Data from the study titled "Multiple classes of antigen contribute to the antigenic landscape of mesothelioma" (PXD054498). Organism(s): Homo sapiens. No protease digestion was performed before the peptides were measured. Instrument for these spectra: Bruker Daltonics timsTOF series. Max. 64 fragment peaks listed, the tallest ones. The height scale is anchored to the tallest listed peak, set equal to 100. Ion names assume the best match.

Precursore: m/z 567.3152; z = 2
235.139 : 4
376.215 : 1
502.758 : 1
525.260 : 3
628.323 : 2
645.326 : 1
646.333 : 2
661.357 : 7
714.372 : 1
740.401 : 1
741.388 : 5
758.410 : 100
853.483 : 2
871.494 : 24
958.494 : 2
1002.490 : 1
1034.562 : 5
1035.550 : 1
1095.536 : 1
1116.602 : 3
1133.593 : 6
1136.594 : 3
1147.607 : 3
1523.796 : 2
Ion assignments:
871.494  y7
1034.562  y8
376.215  b3
661.357  b5
758.410  b6
853.483  y7-H2O
740.401  b6-H2O
741.388  b6-NH3
235.139  a2
1035.550  y8 isotope
Best hit: VYLREPQKT - fairly high
Mods: none
Formula: C51H84N14O15
Error: -7.2 ppm
Intensity explained: 83%
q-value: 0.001
Observed mass: 1132.616 Da